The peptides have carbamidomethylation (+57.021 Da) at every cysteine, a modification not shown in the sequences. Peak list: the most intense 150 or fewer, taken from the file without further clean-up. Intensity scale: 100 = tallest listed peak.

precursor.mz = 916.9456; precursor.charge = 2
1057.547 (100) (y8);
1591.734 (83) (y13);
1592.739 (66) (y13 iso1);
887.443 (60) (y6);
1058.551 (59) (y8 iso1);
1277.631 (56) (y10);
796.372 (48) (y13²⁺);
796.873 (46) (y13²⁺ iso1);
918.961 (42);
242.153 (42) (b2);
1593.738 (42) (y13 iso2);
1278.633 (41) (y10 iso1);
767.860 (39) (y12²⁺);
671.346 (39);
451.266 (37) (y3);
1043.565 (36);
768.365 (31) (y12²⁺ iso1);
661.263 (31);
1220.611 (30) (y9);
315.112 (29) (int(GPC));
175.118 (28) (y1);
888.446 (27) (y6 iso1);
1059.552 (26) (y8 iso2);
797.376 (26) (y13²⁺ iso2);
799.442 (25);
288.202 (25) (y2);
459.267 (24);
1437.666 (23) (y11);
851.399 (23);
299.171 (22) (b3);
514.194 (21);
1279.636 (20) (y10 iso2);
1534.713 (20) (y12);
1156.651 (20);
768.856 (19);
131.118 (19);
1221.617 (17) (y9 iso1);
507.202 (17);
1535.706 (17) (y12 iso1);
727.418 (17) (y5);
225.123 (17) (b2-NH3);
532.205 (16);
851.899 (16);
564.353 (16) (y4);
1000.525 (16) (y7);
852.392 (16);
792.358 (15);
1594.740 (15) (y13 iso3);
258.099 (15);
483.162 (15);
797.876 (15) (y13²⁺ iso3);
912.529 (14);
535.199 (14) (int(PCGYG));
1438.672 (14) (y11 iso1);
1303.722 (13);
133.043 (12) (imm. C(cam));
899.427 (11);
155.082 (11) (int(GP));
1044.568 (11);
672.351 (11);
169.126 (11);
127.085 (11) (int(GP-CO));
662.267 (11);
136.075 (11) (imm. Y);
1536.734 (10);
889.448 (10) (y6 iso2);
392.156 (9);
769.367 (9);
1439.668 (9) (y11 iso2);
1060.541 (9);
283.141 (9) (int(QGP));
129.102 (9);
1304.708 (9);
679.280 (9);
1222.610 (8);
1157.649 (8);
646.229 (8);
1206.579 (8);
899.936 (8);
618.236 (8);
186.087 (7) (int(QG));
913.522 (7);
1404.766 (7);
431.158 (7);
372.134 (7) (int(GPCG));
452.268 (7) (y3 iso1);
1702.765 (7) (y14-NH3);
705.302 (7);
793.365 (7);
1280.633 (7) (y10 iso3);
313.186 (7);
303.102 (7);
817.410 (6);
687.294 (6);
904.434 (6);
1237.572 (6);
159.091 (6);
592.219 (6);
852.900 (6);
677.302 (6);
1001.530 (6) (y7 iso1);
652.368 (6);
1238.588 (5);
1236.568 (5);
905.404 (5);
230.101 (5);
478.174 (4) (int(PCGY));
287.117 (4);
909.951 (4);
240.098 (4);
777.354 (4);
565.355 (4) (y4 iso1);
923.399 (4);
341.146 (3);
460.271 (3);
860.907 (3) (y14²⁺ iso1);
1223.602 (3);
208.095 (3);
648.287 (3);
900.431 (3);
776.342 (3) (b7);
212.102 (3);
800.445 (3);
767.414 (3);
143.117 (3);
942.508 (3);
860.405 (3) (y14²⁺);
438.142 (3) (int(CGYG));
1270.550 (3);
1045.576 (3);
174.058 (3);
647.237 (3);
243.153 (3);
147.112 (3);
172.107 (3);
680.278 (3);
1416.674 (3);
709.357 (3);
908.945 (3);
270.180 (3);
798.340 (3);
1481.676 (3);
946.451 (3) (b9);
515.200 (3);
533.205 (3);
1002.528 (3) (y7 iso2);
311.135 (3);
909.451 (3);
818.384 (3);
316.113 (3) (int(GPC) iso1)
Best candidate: IQGPCGYGICYLYLR
Estimated confidence: 0.99
Also possible: none found
Mods: only the fixed ones; Precursor error: +0.9 ppm; Intensity explained: 61%; Backbone bonds with an ion: 14 of 14; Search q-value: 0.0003; Observed mass: 1831.877 Da

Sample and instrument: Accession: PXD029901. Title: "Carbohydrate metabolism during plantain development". organism=Musa AAB Group. Conditions of this sample: material: fruit pulp; extract: phenol extraction, ammonium acetate precipitation, tryptic digest. The sample was digested using trypsin. The instrument in this experiment was Q Exactive.